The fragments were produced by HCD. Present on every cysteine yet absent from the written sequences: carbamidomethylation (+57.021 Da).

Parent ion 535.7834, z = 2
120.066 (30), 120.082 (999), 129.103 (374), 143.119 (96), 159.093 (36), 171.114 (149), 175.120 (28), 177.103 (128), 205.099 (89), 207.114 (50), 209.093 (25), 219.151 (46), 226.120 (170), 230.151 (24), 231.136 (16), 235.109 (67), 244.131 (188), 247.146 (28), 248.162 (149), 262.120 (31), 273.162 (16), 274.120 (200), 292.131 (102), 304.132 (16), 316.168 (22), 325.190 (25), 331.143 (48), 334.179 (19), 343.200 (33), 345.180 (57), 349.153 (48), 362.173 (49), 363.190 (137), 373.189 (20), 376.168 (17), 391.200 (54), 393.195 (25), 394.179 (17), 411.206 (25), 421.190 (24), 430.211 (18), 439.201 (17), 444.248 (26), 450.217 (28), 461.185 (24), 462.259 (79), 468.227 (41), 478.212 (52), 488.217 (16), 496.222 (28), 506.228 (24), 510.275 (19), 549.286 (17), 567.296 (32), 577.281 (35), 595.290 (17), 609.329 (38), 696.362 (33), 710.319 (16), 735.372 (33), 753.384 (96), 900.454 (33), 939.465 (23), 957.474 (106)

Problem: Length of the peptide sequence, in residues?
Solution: Residues: 10.

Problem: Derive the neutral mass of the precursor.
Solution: The value is 1069.552 Da, the product of (m/z − 1.00728) and 2.

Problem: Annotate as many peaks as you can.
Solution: 120.066 y1, 120.082 imm F, 143.119 a2, 171.114 b2, 177.103 internal GF-CO, 205.099 internal GF, 207.114 internal SF-CO, 219.151 internal FV-CO, 230.151 y2-H2O, 231.136 y2-NH3, 235.109 internal SF, 244.131 internal DK, 247.146 internal FV, 248.162 y2, 262.120 internal GFG, 274.120 internal FGS-H2O, 292.131 internal FGS, 316.168 internal SFV-H2O, 334.179 internal SFV, 343.200 internal VDK, 345.180 y3-H2O, 349.153 internal GFGS, 362.173 internal FVD, 363.190 y3, 391.200 internal GSFV, 439.201 internal FGSF, 444.248 y4-H2O, 462.259 y4, 609.329 y5, 696.362 y6, 735.372 y7-H2O, 753.384 y7, 900.454 y8, 939.465 y9-H2O, 957.474 y9

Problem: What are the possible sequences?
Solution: IGFGSFVDKT (99%)

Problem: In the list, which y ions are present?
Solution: y1, y2, y3, y4, y5, y6, y7, y8 and y9.